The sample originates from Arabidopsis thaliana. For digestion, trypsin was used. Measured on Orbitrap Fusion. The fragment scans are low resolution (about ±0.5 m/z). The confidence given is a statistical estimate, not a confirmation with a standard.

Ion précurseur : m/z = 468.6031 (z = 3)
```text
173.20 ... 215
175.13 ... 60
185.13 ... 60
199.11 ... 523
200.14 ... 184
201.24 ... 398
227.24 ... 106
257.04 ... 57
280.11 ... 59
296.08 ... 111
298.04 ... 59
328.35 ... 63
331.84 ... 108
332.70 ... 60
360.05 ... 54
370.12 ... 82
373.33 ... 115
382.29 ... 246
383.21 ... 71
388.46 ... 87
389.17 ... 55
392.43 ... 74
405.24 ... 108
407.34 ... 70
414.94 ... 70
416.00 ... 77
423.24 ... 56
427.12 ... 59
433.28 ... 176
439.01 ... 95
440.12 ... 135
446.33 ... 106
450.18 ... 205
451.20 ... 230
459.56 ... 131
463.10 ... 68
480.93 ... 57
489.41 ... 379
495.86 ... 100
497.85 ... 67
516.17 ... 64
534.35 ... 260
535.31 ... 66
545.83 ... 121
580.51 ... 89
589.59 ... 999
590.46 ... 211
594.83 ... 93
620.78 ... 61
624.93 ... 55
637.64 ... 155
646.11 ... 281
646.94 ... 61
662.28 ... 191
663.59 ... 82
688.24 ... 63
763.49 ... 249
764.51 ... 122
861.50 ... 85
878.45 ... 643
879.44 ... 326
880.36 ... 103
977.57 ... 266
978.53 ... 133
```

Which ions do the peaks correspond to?
y1 +R (175.13), y3 +VM (405.24), y4 +E (534.35), y5 +K (662.28), y5^2 (331.84), y6 +T (763.49), y6^2 (382.29), y7 +D (878.45), y7^2 (440.12), y8 +V (977.57), y8^2 (489.41), y9^2 +L (545.83), y10^2 +S (589.59), y11^2 +L (646.11), b2 +LL (227.24), y6-H2O^2 (373.33), y7-NH3 (861.50), y10-H2O^2 (580.51), a2 (199.11), y4 M+1 (535.31), y6 M+1 (764.51), y7 M+1 (879.44), y8 M+1 (978.53)

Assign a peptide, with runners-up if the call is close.
* LLSLVDTKEVMR	firm

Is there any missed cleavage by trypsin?
Number missed: 1, directly after K8.

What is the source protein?
MACPF domain-containing protein NSL1 (NSL1, Q9SGN6), residues 560 to 571; it is shared, with other genes numbering 1.

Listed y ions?
y1, y3, y4, y5, y6, y7, y8, y9, y10 and y11.